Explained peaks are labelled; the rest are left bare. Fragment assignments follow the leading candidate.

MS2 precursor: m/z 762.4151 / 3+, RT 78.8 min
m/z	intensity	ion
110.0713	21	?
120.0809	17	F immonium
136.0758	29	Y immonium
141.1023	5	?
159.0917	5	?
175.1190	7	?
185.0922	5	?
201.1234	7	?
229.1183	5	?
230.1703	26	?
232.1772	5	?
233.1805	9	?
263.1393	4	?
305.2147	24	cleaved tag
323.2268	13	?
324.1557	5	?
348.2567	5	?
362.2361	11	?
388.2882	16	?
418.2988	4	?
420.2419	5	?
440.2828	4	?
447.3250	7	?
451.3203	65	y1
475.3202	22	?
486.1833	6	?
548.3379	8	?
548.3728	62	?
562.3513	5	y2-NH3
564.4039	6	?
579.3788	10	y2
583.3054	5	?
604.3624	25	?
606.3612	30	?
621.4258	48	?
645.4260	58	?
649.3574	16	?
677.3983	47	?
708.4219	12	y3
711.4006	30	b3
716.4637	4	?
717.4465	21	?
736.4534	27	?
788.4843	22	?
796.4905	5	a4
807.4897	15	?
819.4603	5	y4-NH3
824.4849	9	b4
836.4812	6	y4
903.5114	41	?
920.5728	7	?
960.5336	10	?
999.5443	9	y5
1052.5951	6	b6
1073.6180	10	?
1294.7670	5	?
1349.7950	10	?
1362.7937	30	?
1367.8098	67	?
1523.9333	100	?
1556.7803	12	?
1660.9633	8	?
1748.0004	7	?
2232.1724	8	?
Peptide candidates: {"YK[TMTpro]DIIDSFYQEQK[TMTpro]": "confident, 99%"}
Modifications: a TMTpro tag on K2 and a TMTpro tag on K13
Monoisotopic mass: 2284.2236 Da
Mass error: -0.1 ppm
Bonds covered: 8 of 12
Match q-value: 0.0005
Measured neutral mass: 2284.223 Da
Order not shown by the fragments: Y1-D3, I5-D6, S7-F8

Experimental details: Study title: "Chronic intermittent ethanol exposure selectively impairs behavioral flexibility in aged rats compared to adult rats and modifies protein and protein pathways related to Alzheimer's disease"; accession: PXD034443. organism=Rattus norvegicus. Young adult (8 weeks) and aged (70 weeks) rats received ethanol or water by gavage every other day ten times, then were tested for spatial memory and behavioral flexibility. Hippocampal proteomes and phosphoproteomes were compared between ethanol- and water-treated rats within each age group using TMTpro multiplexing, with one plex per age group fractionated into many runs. Recorded for this sample: material: hippocampus; time: young adult (8 weeks old at start); tmt mix: ethanol gavage and water gavage rats; fraction: 2. The digesting enzyme was trypsin. Source instrument: Q Exactive HF.